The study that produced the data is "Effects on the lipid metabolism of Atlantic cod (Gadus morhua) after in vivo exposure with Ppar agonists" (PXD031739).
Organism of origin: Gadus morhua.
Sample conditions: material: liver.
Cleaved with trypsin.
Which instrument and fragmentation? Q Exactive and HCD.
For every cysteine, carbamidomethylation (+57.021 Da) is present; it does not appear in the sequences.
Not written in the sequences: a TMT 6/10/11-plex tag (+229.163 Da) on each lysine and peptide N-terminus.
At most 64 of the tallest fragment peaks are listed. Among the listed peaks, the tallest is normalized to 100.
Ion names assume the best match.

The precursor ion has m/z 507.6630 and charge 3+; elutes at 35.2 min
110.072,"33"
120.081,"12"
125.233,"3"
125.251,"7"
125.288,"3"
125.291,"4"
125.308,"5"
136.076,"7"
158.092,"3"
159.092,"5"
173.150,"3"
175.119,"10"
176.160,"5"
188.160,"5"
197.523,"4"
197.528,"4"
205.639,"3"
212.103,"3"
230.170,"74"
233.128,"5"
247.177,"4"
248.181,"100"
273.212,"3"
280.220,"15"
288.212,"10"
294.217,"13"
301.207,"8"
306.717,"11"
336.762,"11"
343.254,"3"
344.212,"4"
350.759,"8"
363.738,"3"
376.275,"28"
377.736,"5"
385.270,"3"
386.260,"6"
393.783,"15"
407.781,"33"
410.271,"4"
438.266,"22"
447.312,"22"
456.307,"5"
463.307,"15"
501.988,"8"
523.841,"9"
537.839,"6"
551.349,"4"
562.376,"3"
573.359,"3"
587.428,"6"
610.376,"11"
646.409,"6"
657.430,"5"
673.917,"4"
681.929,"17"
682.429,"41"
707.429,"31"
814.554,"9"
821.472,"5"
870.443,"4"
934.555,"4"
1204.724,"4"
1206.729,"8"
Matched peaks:
136.08 → immonium Y
230.17 → tag ion
294.22 → b1++
350.76 → b2++
376.28 → y1
407.78 → b3++
447.31 → y2
456.31 → b4++
501.99 → prec-NH3+++
537.84 → b5++
573.36 → b6++
587.43 → b1
610.38 → y3
707.43 → y4
814.55 → b3
821.47 → y5
934.56 → y6
Peptide: KLNPYAK
Assignment confidence: secure, 99%
Theoretical neutral mass: 1519.9695 Da
Explained intensity: 37%
Cleavages seen: 6 of 6
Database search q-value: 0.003
Protein: Ribosomal protein L4 (RPL4, A0A8C4Z9R6)
Residues: 334-340
Neutral mass: 1519.967 Da
Termini: one end was not made by the enzyme